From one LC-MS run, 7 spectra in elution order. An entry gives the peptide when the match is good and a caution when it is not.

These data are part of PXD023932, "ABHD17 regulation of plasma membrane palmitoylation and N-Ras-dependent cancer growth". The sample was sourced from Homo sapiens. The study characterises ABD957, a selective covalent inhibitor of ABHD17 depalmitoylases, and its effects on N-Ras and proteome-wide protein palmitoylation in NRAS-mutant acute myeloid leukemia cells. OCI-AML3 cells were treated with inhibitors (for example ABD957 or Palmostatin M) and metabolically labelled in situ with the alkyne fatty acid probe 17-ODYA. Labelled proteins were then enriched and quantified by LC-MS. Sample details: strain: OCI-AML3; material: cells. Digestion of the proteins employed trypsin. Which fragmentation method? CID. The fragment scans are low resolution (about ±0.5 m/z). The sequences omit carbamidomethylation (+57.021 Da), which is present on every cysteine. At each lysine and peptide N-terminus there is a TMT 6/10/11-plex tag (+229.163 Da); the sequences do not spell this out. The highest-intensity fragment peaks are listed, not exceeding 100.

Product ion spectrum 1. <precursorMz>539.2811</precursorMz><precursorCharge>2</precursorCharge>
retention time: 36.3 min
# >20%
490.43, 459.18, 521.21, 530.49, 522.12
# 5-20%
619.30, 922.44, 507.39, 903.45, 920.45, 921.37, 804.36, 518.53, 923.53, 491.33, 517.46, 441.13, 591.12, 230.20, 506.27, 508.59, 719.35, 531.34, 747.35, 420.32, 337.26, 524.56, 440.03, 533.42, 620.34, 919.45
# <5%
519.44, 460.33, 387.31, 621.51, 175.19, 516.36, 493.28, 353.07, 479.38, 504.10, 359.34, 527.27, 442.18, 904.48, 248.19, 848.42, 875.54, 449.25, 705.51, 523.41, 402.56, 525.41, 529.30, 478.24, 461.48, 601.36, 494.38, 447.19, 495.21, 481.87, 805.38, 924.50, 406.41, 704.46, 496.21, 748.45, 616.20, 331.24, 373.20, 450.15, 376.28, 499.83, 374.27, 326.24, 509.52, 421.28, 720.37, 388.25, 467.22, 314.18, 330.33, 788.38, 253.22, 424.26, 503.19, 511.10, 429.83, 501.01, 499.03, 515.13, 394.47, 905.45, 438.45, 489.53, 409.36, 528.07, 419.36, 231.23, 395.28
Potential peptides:
* EMEQGVR | 0.95
Explained intensity: 39%
Peaks accounted for: y1 = 175.19 | y4 = 459.18 | b2 = 490.43 | b3 = 619.30 | b4 = 747.35 | b5 = 804.36 | b6 = 903.45 | y3-NH3 = 314.18 | b3-H2O = 601.36 | parent-H2O++ = 530.49 | y4 13C = 460.33 | b2 13C = 491.33 | b3 13C = 620.34 | b4 13C = 748.45 | b5 13C = 805.38 | b6 13C = 904.48

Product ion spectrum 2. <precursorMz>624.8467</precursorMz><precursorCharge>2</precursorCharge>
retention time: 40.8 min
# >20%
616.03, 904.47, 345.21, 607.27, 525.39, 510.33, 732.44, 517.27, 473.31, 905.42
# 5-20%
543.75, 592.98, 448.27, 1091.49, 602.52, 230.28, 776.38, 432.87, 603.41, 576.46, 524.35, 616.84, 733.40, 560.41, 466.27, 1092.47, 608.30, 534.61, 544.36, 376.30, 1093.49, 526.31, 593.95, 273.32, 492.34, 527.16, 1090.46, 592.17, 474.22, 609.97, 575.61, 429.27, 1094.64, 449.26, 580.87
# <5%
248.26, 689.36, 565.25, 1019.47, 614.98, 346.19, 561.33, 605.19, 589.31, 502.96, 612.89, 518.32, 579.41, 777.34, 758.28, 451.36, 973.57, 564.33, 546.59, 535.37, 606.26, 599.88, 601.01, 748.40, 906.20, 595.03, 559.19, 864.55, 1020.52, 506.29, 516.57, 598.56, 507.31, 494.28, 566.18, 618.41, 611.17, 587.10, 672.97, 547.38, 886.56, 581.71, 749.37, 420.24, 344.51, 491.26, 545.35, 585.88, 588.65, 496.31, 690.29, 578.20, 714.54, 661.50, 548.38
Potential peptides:
* QDSESPK | 0.40
* DQSESPK | 0.10
These differ by one swap of neighbours.
Peaks accounted for (top candidate): y1 = 376.30 | y4++ = 345.21 | b2 or y2 = 473.31 | b5 or y5 = 776.38 | parent-H2O++ = 616.03

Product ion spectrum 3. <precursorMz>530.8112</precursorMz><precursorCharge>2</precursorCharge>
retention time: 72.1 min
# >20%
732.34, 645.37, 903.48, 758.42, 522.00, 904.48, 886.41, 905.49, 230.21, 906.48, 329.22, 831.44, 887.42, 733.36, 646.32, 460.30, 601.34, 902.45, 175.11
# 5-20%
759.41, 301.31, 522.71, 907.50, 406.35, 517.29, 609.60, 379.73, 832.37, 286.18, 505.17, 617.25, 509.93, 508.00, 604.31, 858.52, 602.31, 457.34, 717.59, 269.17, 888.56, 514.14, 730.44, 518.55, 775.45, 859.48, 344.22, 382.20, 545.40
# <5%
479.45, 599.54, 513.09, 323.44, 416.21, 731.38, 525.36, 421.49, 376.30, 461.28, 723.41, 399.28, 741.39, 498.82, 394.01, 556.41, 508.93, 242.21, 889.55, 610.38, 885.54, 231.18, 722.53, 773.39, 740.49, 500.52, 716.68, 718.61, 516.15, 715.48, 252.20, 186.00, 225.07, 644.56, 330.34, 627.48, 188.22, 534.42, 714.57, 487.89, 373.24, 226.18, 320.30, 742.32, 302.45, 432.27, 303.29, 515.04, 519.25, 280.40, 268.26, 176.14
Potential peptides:
* VMGQLQR | 0.98
Explained intensity: 49%
Peaks accounted for: y1 = 175.11 | y3 = 416.21 | y5 = 601.34 | y6 = 732.34 | b1 = 329.22 | b2 = 460.30 | b3 = 517.29 | b4 = 645.37 | b5 = 758.42 | b6 = 886.41 | y2-NH3 = 286.18 | b5-H2O = 740.49 | b5-NH3 = 741.39 | a2 = 432.27 | a1 or y5++ = 301.31 | parent-H2O++ = 522.00 | b2 13C = 461.28 | y5 13C = 602.31 | b4 13C = 646.32 | y6 13C = 733.36 | b5 13C = 759.41 | b6 13C = 887.42

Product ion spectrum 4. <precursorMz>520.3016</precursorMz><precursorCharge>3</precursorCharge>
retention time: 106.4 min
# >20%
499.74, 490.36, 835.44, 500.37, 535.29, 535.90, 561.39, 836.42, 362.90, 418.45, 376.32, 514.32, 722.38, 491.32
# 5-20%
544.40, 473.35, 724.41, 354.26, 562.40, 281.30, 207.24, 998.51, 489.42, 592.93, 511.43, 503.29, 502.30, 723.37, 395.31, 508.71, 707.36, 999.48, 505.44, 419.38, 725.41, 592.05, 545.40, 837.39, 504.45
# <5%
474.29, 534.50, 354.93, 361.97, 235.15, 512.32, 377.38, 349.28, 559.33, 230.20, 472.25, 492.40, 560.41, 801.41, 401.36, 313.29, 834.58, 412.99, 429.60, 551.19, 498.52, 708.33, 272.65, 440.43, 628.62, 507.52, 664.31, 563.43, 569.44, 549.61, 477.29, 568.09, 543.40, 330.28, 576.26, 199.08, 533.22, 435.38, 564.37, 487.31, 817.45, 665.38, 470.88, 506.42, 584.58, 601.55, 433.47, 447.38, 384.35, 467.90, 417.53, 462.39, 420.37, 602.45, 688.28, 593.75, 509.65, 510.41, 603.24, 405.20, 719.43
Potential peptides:
* VTEYLYANK | 0.99
Explained intensity: 64%
Peaks accounted for: y1 = 376.32 | y2 = 490.36 | y3 = 561.39 | y3++ = 281.30 | y4 = 724.41 | y4++ = 362.90 | b3 = 559.33 | b4 = 722.38 | b5 = 835.44 | b5++ = 418.45 | b6 = 998.51 | b6++ = 499.74 | b7++ = 535.29 | y2-H2O = 472.25 | y2-NH3 = 473.35 | y3-NH3 = 544.40 | b5-H2O = 817.45 | parent-H2O+++ = 514.32 | y1 13C = 377.38 | y2-NH3 13C = 474.29 | y2 13C = 491.32 | y3-NH3 13C = 545.40 | y3 13C = 562.40 | b4 13C = 723.37 | y4 13C = 725.41 | b5 13C = 836.42 | b6 13C = 999.48

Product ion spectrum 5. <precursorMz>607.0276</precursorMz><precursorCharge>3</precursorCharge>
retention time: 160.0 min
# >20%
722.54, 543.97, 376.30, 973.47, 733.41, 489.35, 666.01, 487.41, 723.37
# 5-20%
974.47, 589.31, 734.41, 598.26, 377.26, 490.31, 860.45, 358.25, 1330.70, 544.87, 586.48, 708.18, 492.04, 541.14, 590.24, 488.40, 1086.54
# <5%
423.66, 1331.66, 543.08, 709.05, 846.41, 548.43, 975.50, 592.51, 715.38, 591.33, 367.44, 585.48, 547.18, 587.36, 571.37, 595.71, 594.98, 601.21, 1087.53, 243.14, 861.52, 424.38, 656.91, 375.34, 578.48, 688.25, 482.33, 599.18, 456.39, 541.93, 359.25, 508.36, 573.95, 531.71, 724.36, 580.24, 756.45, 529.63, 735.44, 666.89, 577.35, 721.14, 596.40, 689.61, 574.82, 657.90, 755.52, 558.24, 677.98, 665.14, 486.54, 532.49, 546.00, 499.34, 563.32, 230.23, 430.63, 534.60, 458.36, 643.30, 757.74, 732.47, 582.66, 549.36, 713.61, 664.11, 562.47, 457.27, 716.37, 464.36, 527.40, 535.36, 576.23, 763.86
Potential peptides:
* ILTMDGLIEDIK | 0.99
Explained intensity: 66%
Peaks accounted for: y1 = 376.30 | y2 = 489.35 | y4 = 733.41 | y5 = 846.41 | b2 = 456.39 | b6 = 860.45 | b7 = 973.47 | b7++ = 487.41 | b8 = 1086.54 | b8++ = 543.97 | b10 = 1330.70 | b10++ = 666.01 | b11++ = 722.54 | y4-H2O = 715.38 | y1 13C = 377.26 | y2 13C = 490.31 | y4-H2O 13C = 716.37 | y4 13C = 734.41 | b6 13C = 861.52 | b7 13C = 974.47 | b8 13C = 1087.53 | b10 13C = 1331.66

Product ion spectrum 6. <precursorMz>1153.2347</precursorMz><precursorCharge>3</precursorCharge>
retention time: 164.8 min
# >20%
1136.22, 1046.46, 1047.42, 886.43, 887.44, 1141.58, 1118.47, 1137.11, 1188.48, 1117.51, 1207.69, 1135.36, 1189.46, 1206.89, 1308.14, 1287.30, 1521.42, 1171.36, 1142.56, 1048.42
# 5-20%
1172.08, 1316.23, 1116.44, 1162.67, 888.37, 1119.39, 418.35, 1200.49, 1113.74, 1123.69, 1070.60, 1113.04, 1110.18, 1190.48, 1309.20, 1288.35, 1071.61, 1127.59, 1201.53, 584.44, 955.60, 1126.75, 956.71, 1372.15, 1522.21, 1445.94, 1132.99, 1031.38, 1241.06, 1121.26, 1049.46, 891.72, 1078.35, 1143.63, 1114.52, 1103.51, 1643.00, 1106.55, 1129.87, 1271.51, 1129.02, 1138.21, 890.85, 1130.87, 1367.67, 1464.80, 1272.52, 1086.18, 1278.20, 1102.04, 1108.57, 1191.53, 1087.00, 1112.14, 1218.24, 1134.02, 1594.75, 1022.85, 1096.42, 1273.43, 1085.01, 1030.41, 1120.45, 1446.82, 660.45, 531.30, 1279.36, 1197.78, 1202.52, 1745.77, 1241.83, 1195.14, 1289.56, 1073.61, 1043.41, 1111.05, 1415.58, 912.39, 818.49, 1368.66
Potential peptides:
* QLISGNLDAPEGGLDAMMQVAACPEEIGWR | 0.99
Explained intensity: 28%
Peaks accounted for: y4 = 531.30 | y5 = 660.45 | y7 = 886.43 | y8 = 1046.46 | y9 = 1117.51 | y10 = 1188.48 | y12 = 1415.58 | b3 = 584.44 | b7 = 955.60 | b8 = 1070.60 | b9 = 1141.58 | b11 = 1367.67 | b14 = 1594.75 | b16++ = 890.85 | b19++ = 1086.18 | b22++ = 1206.89 | b9-H2O = 1123.69 | b20-H2O++ = 1126.75 | b9 13C = 1142.56 | y10 13C = 1189.46 | b11 13C = 1368.66

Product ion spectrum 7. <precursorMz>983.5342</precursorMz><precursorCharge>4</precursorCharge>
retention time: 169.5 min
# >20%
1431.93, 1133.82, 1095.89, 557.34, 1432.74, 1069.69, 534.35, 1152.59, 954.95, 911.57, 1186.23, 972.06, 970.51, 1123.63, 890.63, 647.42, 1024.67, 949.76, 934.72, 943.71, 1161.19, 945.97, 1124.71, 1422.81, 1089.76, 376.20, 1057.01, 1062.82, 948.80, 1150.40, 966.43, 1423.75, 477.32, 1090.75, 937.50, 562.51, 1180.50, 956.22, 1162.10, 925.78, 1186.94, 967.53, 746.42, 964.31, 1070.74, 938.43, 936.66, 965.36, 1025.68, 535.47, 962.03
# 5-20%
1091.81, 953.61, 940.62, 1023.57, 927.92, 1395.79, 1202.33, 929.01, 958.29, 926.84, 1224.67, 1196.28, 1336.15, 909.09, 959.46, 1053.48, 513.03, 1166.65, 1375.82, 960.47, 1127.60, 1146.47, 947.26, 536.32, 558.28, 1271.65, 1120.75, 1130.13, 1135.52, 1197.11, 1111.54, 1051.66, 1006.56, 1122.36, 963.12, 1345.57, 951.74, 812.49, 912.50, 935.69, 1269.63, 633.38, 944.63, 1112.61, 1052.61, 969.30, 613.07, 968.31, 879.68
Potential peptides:
* DLVPTGVLVTNGDYDQEQFADNQIPLLVIGTK | 0.90
Explained intensity: 33%
Peaks accounted for: y1 = 376.20 | y2 = 477.32 | y3 = 534.35 | y4 = 647.42 | y5 = 746.42 | y8 = 1069.69 | y14++ = 879.68 | y15++ = 943.71 | b3 = 557.34 | b6 = 812.49 | b7 = 911.57 | b8 = 1024.67 | b9 = 1123.63 | b10 = 1224.67 | b12 = 1395.79 | b17++ = 1023.57 | b19++ = 1161.19 | b24++ = 1431.93 | y8-H2O = 1051.66 | b8-H2O = 1006.56 | b24-H2O++ = 1422.81 | y3 13C = 535.47 | b3 13C = 558.28 | b7 13C = 912.50 | b8 13C = 1025.68 | y8 13C = 1070.74 | b9 13C = 1124.71